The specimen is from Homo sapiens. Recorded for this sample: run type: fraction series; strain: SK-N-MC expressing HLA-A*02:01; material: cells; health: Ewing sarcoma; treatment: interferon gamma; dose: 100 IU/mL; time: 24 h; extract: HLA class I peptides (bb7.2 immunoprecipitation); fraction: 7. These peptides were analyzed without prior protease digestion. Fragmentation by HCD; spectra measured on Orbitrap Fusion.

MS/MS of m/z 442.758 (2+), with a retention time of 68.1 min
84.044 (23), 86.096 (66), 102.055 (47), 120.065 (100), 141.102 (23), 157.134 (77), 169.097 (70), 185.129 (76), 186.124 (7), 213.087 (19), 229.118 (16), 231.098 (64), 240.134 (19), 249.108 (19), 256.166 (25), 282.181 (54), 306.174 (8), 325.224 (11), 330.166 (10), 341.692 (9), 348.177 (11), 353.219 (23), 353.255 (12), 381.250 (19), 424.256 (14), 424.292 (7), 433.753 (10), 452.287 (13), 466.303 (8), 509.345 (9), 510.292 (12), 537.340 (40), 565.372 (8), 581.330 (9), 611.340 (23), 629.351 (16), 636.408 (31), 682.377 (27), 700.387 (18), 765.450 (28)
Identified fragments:
y1: 120.065
y2: 249.108
y3: 348.177
y6: 629.351
y7: 700.387
b2: 185.129
b3: 256.166
b4: 353.219
b5: 424.256
b6: 537.340
b7: 636.408
b8: 765.450
y1-H2O: 102.055
y2-H2O: 231.098
y3-H2O: 330.166
y6-H2O: 611.340
y7-H2O: 682.377
a2: 157.134
a4: 325.224
a6: 509.345
prec-H2O++: 433.753
AP-CO internal: 141.102
AP internal: 169.097
VE internal: 229.118
APA internal: 240.134
LAP internal: 282.181
PALV internal: 381.250
PALVE internal: 510.292
E-H2O immonium: 84.044
L/I immonium: 86.096
Possible peptides: {"ALAPALVET": "99%"}
Modified residues: none
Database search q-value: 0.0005
From protein: Mediator of RNA polymerase II transcription subunit 23 (MED23, Q9ULK4)
Taxon: Homo sapiens
Observed mass: 883.501 Da
Order not shown by the fragments: A1-L2